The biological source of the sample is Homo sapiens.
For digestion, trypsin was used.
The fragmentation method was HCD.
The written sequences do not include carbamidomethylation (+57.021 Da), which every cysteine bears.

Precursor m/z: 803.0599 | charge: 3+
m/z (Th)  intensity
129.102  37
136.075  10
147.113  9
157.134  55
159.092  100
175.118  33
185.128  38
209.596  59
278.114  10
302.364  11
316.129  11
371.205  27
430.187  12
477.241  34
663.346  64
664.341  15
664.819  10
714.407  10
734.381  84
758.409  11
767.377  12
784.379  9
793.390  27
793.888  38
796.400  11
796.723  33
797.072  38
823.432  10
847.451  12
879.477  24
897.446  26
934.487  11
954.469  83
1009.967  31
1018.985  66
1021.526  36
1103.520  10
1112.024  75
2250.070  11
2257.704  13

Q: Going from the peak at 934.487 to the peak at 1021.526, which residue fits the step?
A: The gap is 87.039, which matches serine (S), residue mass 87.032.

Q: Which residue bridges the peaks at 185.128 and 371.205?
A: The gap amounts to 186.077; the matching residue is tryptophan (W) at residue mass 186.079.

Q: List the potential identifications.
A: ALWENGTYQHSVSSLASVSSQR, 0.99

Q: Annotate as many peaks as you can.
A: {"immonium Y": 136.075, "a2": 157.134, "immonium W": 159.092, "y1": 175.118, "b2": 185.128, "int WE": 316.129, "b3": 371.205, "y4": 477.241, "y6": 663.346, "y13-NH3++": 664.341, "y7": 734.381, "y8": 847.451, "y17++": 897.446, "y9": 934.487, "y18++": 954.469, "y19-H2O++": 1009.967, "y19++": 1018.985, "y10": 1021.526, "y20-NH3++": 1103.520, "y20++": 1112.024}

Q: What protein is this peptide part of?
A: Protein FAM83B (FAM83B, Q5T0W9), residues 299 to 320.

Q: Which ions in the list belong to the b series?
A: b2 and b3.